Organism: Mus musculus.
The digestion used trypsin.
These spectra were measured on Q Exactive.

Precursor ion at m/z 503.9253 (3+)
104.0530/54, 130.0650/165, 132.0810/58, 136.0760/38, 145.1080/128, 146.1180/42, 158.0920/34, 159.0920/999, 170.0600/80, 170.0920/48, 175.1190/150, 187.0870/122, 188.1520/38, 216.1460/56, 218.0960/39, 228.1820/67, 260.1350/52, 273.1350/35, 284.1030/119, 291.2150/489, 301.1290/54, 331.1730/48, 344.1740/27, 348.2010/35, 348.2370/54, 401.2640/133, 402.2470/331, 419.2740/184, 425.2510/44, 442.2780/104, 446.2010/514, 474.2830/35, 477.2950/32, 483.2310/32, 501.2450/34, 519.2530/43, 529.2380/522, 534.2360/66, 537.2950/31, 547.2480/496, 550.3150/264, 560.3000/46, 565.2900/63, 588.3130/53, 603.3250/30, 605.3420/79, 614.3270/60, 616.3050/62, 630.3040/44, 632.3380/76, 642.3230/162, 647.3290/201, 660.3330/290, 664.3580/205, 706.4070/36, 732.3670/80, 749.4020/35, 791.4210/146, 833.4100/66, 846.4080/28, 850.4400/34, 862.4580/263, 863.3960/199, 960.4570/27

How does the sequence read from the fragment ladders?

The precursor ion (m/z 503.9253, charge 3+) has a neutral mass of 1508.754 Da.

The y series goes from the C-terminus, and its starting value is water plus a proton (19.018):
y1 291.2150: +272.1972 = K(+144.10)
y2 419.2740: +128.0590 = Q
y3 550.3150: +131.0410 = M
y4 664.3580: +114.0430 = N
y5 850.4400: +186.0820 = W
Spacing between the final y ion and MH+: 659.32 = unidentified residues

b series | from N-terminus | start H+ (1.007):
b1 260.1350: +259.1277 = possibly D, after taking off the terminal +144.10
b2 331.1730: +71.0380 = A
b3 446.2010: +115.0280 = D
b4 547.2480: +101.0470 = T
b5 660.3330: +113.0850 = L/I
b6 846.4080: +186.0750 = W
b7 960.4570: +114.0490 = N
The last b ion falls 531.29 short of MH+ minus water, which corresponds to unidentified residues

Combined: (259.1277 Da)ADTLWNMQK[iTRAQ4plex]. These steps give only the mass of each gap. Mass does not tell L from I, so L stands for either.

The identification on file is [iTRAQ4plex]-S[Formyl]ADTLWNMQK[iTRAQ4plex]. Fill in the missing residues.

- [iTRAQ4plex]-S[Formyl]: calculated 259.129, observed 259.1277
Peptide mass: 1508.754 Da (calculated).

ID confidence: 90%
Fragment ions: 104.05: immonium M, 145.11: whole tag, 159.09: immonium W, 260.14: b(1), 273.14: int WN-CO, 291.22: y(1), 301.13: int WN, 331.17: b(2), 401.26: y(2)-H2O, 402.25: y(2)-NH3, 419.27: y(2), 446.20: b(3), 519.25: a(4), 529.24: b(4)-H2O, 547.25: b(4), 550.32: y(3), 632.34: a(5), 642.32: b(5)-H2O, 647.33: y(4)-NH3, 660.33: b(5), 664.36: y(4), 833.41: y(5)-NH3, 846.41: b(6), 850.44: y(5), 960.46: b(7)